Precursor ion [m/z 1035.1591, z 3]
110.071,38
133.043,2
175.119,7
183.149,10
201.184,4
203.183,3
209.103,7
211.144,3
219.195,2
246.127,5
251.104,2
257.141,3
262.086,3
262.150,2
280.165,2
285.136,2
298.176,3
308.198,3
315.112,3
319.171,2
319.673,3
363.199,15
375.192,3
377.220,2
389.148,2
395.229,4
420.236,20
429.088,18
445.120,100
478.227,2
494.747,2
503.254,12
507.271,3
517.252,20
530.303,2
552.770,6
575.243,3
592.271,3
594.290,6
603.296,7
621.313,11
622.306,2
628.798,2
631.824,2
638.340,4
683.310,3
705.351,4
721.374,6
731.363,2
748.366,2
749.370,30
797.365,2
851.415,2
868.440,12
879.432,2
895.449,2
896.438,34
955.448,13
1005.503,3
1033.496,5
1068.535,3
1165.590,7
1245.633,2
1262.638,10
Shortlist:
#1 [+304.2054]-DSNQFHATC[+57.0215]LDTFPPISYLNDTSR, almost certain
Precursor error: -3.4 ppm; Explained intensity: 65%; Cleavages seen: 20 of 23; Protein match: Diphosphomevalonate decarboxylase (Mvd, Q62967); Residues: 260-283
Peaks accounted for:
immonium H	110.071
immonium C(cam)	133.043
y1	175.119
internal PI-CO	183.149
internal HA	209.103
internal PI	211.144
internal SY	251.104
internal FH-CO	257.141
internal TC[+57.0215]	262.086
y2	262.150
internal PIS-H2O	280.165
internal FH	285.136
internal PIS	298.176
internal PPI	308.198
y3	363.199
internal C[+57.0215]LD	389.148
internal PPIS	395.229
b1	420.236
y4	478.227
b2	507.271
b6(2+)	517.252
b7(2+)	552.770
y5-NH3	575.243
y5	592.271
b8-H2O(2+)	594.290
b8(2+)	603.296
b3	621.313
b3 13C	622.306
y11(2+)	631.824
b9(2+)	683.310
y6	705.351
a4	721.374
b4-H2O	731.363
b4	749.370
b11(2+)	797.365
a5	868.440
b5	896.438
y8	955.448
a6	1005.503
b6	1033.496
y9	1068.535
y10	1165.590
y11	1262.638

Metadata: Source species: Rattus rattus. The proteins had been digested by trypsin. Peptides were fragmented with HCD and the spectra were recorded on LTQ Orbitrap Velos.